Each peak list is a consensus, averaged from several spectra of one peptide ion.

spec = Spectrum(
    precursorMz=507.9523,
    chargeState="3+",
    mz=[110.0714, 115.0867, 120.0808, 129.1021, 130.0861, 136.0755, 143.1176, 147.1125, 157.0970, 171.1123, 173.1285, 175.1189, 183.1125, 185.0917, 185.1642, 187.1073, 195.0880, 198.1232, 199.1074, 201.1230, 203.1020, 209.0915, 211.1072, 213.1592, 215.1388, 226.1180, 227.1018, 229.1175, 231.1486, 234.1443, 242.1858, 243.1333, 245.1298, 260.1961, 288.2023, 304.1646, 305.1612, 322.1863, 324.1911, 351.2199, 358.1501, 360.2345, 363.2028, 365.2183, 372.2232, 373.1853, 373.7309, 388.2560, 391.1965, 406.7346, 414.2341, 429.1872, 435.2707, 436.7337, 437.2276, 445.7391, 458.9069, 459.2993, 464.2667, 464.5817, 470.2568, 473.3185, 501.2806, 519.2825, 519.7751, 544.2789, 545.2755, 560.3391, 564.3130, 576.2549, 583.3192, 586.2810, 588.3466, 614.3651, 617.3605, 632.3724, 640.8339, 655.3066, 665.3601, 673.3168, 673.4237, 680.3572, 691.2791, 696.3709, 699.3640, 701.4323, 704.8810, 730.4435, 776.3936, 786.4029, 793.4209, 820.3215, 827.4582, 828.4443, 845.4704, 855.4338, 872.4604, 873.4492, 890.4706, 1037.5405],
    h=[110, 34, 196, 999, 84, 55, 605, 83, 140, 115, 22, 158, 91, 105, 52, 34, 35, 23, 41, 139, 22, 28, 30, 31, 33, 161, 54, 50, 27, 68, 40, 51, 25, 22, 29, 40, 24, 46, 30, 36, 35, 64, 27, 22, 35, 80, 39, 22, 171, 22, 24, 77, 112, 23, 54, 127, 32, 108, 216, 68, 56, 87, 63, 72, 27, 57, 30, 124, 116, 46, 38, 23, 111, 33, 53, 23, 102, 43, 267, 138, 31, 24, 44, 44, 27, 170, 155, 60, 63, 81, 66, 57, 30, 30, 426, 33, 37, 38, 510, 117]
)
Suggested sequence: LKDKFPQTELFR [0.70] or LKN[Deamidated]KFPQTELFR [0.20]
Peak assignments (top candidate): y7 = 890.4706; y5 = 665.3601; imm F = 120.0808; internal-DKF = 391.1965; y1 = 175.1189; y11²⁺ = 704.8810; y7²⁺ = 445.7391; y8 = 1037.5405; y4 = 564.3130; y3 = 435.2707; y10²⁺ = 640.8339; internal-FPQ = 373.1853; y6 = 793.4209; y6-NH3 = 776.3936; internal-KFPQ = 501.2806; y11³⁺ = 470.2568; y7-NH3²⁺ = 437.2276; y2 = 322.1863; y11-NH3²⁺ = 696.3709; b2 = 242.1858; y7-NH3 = 873.4492; y9²⁺ = 583.3192; y7-H2O = 872.4604; internal-KDK = 372.2232; b5-H2O = 614.3651; y2-NH3 = 305.1612; b5 = 632.3724; y7-H2O²⁺ = 436.7337; b6²⁺ = 365.2183

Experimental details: organism=Escherichia coli. Fragmentation type: HCD.